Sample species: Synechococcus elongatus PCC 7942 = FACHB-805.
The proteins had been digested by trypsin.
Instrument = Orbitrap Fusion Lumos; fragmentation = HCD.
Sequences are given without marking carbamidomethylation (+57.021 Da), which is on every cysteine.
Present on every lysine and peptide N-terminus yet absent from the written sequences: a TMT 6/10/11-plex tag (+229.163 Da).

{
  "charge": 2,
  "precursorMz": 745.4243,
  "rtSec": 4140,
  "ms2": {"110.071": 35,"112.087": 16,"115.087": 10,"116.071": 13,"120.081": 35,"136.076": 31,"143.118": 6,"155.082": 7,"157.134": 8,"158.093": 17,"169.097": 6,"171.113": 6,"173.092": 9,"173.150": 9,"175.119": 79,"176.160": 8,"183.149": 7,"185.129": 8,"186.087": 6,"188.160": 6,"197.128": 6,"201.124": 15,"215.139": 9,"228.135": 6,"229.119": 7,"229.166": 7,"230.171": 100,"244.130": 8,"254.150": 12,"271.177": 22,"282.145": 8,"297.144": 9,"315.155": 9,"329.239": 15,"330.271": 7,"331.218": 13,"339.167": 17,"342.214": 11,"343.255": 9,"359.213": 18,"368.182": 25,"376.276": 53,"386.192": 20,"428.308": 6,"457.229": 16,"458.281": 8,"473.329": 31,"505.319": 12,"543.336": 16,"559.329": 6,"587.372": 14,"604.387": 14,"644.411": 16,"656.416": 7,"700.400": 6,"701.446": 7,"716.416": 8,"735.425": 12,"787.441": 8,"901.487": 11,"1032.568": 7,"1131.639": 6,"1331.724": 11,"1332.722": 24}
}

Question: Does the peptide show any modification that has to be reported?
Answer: No, there is none to report.

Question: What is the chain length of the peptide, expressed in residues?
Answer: The peptide is 11 residues long.

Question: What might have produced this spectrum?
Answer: {"EVTVENLSITR": "99%"}

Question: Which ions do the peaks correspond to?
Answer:
| m/z | ion |
|---|---|
| 112.087 | immonium R-NH3 |
| 158.093 | y1-NH3 |
| 175.119 | y1 |
| 230.171 | cleaved tag |
| 331.218 | a1 |
| 359.213 | b1 |
| 458.281 | b2 |
| 559.329 | b3 |
| 787.441 | b5 |
| 901.487 | b6 |
| 1032.568 | y9 |
| 1131.639 | y10 |

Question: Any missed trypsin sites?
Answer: Zero.

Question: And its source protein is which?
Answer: non-specific serine/threonine protein kinase (Synpcc7942_1111, Q31P78), residues 465 to 475; the same sequence is also encoded elsewhere (other genes: 1).

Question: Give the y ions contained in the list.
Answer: y1, y9 and y10.

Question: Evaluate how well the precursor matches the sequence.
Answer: Taking 745.4248 as the calculated m/z, the error equals -0.7 ppm.